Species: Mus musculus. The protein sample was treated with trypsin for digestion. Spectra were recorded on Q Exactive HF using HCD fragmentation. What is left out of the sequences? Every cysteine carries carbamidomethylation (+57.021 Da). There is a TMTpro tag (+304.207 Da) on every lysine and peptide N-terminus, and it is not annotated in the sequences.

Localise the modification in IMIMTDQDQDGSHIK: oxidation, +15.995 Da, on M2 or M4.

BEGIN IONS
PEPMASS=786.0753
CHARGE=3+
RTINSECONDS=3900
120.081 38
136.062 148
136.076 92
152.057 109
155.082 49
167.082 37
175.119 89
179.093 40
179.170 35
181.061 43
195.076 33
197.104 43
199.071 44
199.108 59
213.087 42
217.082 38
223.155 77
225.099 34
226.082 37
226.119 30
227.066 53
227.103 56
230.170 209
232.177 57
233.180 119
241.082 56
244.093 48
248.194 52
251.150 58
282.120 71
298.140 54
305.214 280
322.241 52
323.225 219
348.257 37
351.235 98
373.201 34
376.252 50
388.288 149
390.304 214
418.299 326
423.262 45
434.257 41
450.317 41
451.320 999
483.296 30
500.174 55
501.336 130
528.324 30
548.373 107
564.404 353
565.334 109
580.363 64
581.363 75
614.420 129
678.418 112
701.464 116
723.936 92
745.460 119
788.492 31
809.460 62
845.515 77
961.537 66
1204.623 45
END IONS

Judged by b2 at 565.334 and b3 at 678.418, the fit is to M2 and not to M4. The modification resides on M2; written in full, IM(+15.99)IMTDQDQDGSHIK.

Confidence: near certain, 99%
Matched peaks:
| m/z | ion |
|---|---|
| 451.320 | y1 |
| 564.404 | y2 |
| 418.299 | b1 |
| 305.214 | tag ion |
| 390.304 | a1 |
| 501.336 | b2-CH4SO |
| 614.420 | b3-CH4SO |
| 745.460 | b4-CH4SO |
| 701.464 | y3 |
| 678.418 | b3 |
| 565.334 | b2 |
| 351.235 | y3++ |
| 845.515 | y5 |
| 223.155 | internal HI-CO |
| 282.120 | internal GSH |
| 961.537 | b6-CH4SO |
| 809.460 | b4 |
| 251.150 | internal HI |
| 244.093 | internal DQ |
| 423.262 | y5++ |
| 1204.623 | b8-CH4SO |
| 199.071 | internal TD-H2O |
| 197.104 | internal SH-CO |
| 217.082 | internal TD |
| 225.099 | internal SH |
| 788.492 | y4 |